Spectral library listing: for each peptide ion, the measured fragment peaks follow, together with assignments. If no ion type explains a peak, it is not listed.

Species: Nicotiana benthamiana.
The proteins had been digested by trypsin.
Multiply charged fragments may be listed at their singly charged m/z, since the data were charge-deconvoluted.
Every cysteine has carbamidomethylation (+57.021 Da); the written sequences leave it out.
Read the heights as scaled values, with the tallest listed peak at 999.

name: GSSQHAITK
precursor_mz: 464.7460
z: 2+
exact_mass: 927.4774
mass: [101.071, 110.071, 117.066, 129.102, 130.086, 145.061, 147.113, 209.103, 214.082, 216.098, 230.150, 248.160, 322.187, 340.198, 361.244, 424.194, 432.281, 469.214, 497.209, 540.251, 550.235, 551.328, 568.248, 569.340, 653.336, 663.316, 680.372, 681.330, 697.398, 764.366, 766.417, 782.379, 784.430, 853.445, 871.463, 928.484]
I: [49, 63, 119, 301, 189, 143, 304, 28, 67, 43, 77, 307, 44, 31, 62, 42, 139, 50, 48, 41, 43, 29, 213, 248, 84, 51, 101, 186, 110, 77, 83, 55, 491, 32, 165, 999]
label: ["imm(Q)", "imm(H)", "a2", "y1-H2O", "y1-NH3", "b2", "y1", "HA internal", "b3-H2O", "SQ internal", "y2-H2O", "y2", "HAI internal", "y6-H2O^2", "y3", "SQHA internal", "y4", "a5", "b5", "a6", "b6-H2O", "y5-H2O", "b6", "y5", "a7", "b7-H2O", "y6-NH3", "b7", "y6", "b8-H2O", "y7-H2O", "b8", "y7", "y8-H2O", "y8", "precursor"]
Match confidence: confident

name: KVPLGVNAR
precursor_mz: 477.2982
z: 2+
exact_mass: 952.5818
mass: [101.107, 175.119, 210.160, 211.144, 228.171, 459.268, 516.289, 629.373, 709.399, 726.425, 825.495]
I: [13, 38, 16, 42, 50, 18, 158, 84, 16, 999, 56]
label: ["a1", "y1", "b2-H2O", "b2-NH3", "b2", "y4", "y5", "y6", "y7-NH3", "y7", "y8"]
Match confidence: confident